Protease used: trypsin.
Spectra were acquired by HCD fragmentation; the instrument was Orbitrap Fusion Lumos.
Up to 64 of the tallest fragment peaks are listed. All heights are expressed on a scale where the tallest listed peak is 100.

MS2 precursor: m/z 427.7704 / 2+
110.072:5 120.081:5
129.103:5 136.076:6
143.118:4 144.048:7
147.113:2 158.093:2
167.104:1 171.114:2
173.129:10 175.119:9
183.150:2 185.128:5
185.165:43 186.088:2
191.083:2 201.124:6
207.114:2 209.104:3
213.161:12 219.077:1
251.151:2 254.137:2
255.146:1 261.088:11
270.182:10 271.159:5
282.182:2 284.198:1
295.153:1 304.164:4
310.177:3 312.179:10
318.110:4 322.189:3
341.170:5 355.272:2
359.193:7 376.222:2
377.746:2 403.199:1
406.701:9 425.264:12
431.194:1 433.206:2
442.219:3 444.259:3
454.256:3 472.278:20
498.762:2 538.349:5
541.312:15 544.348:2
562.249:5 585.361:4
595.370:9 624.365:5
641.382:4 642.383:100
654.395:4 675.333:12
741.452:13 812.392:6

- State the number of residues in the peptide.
  The peptide is 8 residues long.

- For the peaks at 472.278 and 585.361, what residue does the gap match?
  Here the gap is 113.083, a match for leucine or isoleucine (L/I) with its residue mass of 113.084.

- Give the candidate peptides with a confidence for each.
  {"LVGIISSR[+10.0083]": "99%"}

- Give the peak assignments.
  int. GI-CO: 143.118
int. GI: 171.114
int. IS-CO: 173.129
y1: 185.128
a2: 185.165
int. IS: 201.124
b2: 213.161
b3: 270.182
int. GII: 284.198
y3: 359.193
y4: 472.278
y5: 585.361
y6: 642.383
y7: 741.452

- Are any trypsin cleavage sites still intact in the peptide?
  Count: 0.

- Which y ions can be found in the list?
  y1, y3, y4, y5, y6 and y7.

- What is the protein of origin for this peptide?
  Inosine-5'-monophosphate dehydrogenase 2 (IMPDH2, P12268), residues 154 to 161.